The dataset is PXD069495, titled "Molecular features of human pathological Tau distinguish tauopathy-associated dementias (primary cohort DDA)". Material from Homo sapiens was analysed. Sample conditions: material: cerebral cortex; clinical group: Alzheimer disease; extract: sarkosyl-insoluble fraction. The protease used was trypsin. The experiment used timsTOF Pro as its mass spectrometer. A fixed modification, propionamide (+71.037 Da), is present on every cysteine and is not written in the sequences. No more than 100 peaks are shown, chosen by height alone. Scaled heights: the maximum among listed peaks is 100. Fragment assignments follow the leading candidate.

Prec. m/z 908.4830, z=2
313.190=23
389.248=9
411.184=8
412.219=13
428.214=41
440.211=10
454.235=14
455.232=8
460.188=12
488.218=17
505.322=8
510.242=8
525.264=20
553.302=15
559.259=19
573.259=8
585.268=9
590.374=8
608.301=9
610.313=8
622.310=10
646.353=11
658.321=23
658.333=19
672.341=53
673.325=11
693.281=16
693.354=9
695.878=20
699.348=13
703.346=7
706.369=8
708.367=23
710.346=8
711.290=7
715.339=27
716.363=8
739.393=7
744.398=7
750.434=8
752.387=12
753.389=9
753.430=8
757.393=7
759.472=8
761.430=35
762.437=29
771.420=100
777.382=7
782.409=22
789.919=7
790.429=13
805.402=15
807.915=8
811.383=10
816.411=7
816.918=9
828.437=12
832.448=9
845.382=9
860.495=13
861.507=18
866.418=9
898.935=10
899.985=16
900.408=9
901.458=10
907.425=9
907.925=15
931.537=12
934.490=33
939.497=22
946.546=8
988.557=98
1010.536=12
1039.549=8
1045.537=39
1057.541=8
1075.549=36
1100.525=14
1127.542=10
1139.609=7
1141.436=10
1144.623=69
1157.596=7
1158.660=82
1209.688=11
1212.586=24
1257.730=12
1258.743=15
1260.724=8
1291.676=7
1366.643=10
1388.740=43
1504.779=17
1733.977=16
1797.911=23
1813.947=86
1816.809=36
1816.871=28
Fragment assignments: 761.430 is y7; 860.495 is y8 +V; 931.537 is y9 +A; 988.557 is y10 +G; 1158.660 is y12 +GI; 1257.730 is y13 +V; 460.188 is b4; 559.259 is b5 +V; 658.321 is b6 +V; 715.339 is b7 +G; 828.437 is b8 +I; 744.398 is y7-NH3; 899.985 is parent-NH3^2; 488.218 is int. DVCV; 762.437 is y7 iso1; 1258.743 is y13 iso1
Call: ADVCVVGIGAVPATGFLR (high, 90%)
Mods: only the fixed ones; Calculated monoisotopic mass: 1814.9713 Da; Mass error: -10.9 ppm; Explained intensity: 24%; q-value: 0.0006; From protein: Apoptosis-inducing factor 3 (AIFM3, Q96NN9); Organism: Homo sapiens
Another precursor seems to contribute: LAQDPFPLYPGEVLEK, charge 2, m/z 908.48; its peaks: 428.214 is b4; 525.264 is b5; 771.420 is y7; 934.490 is y8; 1045.537 is b9; 1144.623 is y10; 1388.740 is y12